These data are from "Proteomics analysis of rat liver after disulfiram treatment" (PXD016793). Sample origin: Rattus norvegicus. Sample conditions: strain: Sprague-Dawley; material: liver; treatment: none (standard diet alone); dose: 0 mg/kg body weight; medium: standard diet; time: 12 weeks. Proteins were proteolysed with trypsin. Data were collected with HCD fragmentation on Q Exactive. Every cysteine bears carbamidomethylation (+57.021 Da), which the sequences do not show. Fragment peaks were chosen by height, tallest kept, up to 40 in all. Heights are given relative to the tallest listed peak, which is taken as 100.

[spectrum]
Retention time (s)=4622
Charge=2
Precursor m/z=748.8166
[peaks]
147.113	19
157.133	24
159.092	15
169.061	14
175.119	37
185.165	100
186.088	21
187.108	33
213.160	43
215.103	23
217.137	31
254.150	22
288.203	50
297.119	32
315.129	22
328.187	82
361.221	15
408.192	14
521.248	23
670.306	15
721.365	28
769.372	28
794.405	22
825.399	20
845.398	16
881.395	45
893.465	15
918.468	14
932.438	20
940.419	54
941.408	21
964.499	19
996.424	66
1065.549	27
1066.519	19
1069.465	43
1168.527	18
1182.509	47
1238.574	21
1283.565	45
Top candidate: EGQWDCSLCSVR (confidence 99%)
Elemental formula: C60H93N19O22S2 | Theoretical neutral mass: 1495.6184 Da | Mass error: +0.2 ppm | Explained intensity: 28% | Bond coverage: 7 of 11 | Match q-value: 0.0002 | Protein: E3 SUMO-protein ligase RanBP2 (Ranbp2, A0A8I5YC36) | Residues: 1534-1545 | Species: Rattus norvegicus | Residues the ladder does not order: E1-Q3, S7-L8, S10-V11
Assignments:
ion	m/z
y1 +R	175.12
y3 +SV	361.22
y4 +C	521.25
y6 +SL	721.37
y7 +C	881.40
y8 +D	996.42
y9 +W	1182.51
b3 +EGQ	315.13
b2-H2O	169.06
b3-H2O	297.12
immonium W	159.09
Probably co-isolated: LVDVEDMNYQAAK (2+), giving y1 147.11, b2 213.16, b3 328.19, y8 940.42, y9 1069.47, y10 1168.53